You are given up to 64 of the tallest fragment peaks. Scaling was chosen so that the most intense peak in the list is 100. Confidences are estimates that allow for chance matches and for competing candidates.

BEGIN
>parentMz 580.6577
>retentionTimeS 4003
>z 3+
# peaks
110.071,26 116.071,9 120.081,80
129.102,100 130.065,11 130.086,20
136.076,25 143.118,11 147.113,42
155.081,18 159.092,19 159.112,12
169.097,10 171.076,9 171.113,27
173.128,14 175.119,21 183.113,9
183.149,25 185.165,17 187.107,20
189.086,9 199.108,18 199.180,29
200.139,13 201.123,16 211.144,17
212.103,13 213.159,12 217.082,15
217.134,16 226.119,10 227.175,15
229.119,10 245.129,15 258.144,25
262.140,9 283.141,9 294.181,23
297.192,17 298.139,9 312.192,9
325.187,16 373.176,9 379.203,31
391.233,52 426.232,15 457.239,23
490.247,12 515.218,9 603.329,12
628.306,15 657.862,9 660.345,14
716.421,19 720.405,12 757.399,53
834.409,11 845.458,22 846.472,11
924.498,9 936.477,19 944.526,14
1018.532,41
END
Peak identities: y1 +K (147.113); y2 +F (294.181); y3 +P (391.233); y9 (1018.532); y12²⁺ +PAK (657.862); b2 +TP (199.108); b3 +L (312.192); b4 +N (426.232); y1-H2O (129.102); y1-NH3 (130.086); a2 (171.113); int. NPA (283.141); int. PAK (297.192); int. PLN (325.187); int. PGSSWI (628.306); imm. F (120.081); imm. W (159.092)
First choice: TPLNPAKPGSSWIPFK (confidence 90%)
Monoisotopic mass: 1738.9406 Da
Share of listed intensity explained: 41%
Cleavages seen: 7 of 15
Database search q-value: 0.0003
Protein: Serine/threonine-protein kinase SMG1 (SMG1, Q96Q15)
Location: 2057-2072

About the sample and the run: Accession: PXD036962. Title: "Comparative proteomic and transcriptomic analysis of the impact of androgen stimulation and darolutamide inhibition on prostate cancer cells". organism=Homo sapiens. Proteolysis was carried out with trypsin. Spectra were recorded on Q Exactive Plus using HCD fragmentation.